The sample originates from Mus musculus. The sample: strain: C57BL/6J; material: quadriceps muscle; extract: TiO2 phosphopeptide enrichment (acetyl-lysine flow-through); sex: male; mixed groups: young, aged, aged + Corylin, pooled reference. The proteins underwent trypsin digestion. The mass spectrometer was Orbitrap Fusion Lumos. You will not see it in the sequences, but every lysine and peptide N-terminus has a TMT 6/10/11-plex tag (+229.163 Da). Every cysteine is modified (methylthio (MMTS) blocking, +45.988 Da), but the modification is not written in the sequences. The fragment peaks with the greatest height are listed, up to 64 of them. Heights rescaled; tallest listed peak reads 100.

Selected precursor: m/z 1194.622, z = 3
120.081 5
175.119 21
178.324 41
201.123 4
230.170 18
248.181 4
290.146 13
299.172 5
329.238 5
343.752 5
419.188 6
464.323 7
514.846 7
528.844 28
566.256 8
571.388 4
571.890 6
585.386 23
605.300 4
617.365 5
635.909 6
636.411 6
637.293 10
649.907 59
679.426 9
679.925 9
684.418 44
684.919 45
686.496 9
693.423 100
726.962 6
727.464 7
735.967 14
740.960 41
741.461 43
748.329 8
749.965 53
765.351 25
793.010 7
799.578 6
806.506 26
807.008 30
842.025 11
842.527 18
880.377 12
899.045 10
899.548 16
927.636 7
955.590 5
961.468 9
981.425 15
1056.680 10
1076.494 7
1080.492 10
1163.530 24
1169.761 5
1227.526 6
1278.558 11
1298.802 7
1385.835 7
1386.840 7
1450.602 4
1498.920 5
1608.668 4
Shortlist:
#1 VKLQELESLIANLGTGDDM[Oxidation]VTDQAFEDR (confidence 99%)
Mods: oxidation on M19 | Calculated mass: 3580.8336 Da | From protein: Laminin subunit gamma-1 (Lamc1, P02468) | Protein positions: 1045-1072 | Taxon: Mus musculus | Order not fixed by the main ion series: G14-D18
Fragment ions: imm(F) = 120.08 | y1 = 175.12 | internal-SL = 201.12 | whole tag = 230.17 | y2 = 290.15 | internal-IAN = 299.17 | b1 = 329.24 | b2++ = 343.75 | y3 = 419.19 | b4++ = 464.32 | b5++ = 528.84 | y4 = 566.26 | b6++ = 585.39 | y5 = 637.29 | b7++ = 649.91 | b8-H2O++ = 684.42 | b8-H2O++ isotope = 684.92 | b2 = 686.50 | b8++ = 693.42 | b9-H2O++ = 740.96 | b9-H2O++ isotope = 741.46 | y6-NH3 = 748.33 | b9++ = 749.97 | y6 = 765.35 | b3 = 799.58 | b10++ = 806.51 | b10++ isotope = 807.01 | b11++ = 842.03 | b11++ isotope = 842.53 | y7 = 880.38 | b12++ = 899.05 | b12++ isotope = 899.55 | b4 = 927.64 | b13++ = 955.59 | y8 = 981.43 | b5 = 1056.68 | y9 = 1080.49 | y10-CH4SO = 1163.53 | b6 = 1169.76 | y10 = 1227.53 | y11-CH4SO = 1278.56 | b7 = 1298.80 | b8 = 1385.84 | b8 isotope = 1386.84 | y13-CH4SO = 1450.60 | b9 = 1498.92 | y15-CH4SO = 1608.67